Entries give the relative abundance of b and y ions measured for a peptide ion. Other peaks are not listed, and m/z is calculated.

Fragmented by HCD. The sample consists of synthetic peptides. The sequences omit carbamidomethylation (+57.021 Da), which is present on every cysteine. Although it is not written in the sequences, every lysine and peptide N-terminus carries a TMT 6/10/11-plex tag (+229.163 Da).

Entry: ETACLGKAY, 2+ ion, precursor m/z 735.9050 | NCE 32
[359.2128, 920] <b1>
[460.2605, 570] <b2>
[531.2976, 450] <b3>
[609.8495, 1000] <b7 2+>
[645.3680, 610] <b8 2+>
[667.3976, 890] <y4>
[691.3282, 930] <b4>
[780.4817, 450] <y5>
[804.4123, 640] <b5>
[861.4338, 400] <b6>
[940.5123, 560] <y6>
[1011.5494, 390] <y7>
[1112.5972, 720] <y8>

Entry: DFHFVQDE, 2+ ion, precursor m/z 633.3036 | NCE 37
[148.0604, 90] <y1>
[263.0874, 40] <y2>
[345.1971, 180] <b1>
[388.7001, 360] <b4 2+>
[391.1460, 30] <y3>
[438.2343, 60] <b5 2+>
[492.2656, 490] <b2>
[502.2636, 30] <b6 2+>
[559.7770, 30] <b7 2+>
[629.3245, 1000] <b3>
[776.3929, 250] <b4>
[875.4613, 60] <b5>

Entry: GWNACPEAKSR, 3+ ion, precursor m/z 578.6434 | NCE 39
[175.1190, 550] <y1>
[262.1510, 140] <y2>
[287.1917, 340] <b1>
[310.2081, 30] <y3 2+>
[345.7266, 740] <y4 2+>
[410.2479, 20] <y5 2+>
[458.7743, 430] <y6 2+>
[473.2710, 250] <b2>
[538.7896, 150] <y7 2+>
[574.3082, 160] <y8 2+>
[587.3139, 1000] <b3>
[619.4089, 40] <y3>
[631.3297, 210] <y9 2+>
[658.3510, 750] <b4>
[690.4460, 150] <y4>
[724.3693, 90] <y10 2+>
[736.8896, 60] <b9 2+>
[780.4057, 250] <b10 2+>
[818.3817, 270] <b5>
[916.5413, 380] <y6>
[1044.4771, 60] <b7>
[1076.5720, 80] <y7>
[1115.5142, 20] <b8>
[1147.6091, 40] <y8>
[1261.6520, 20] <y9>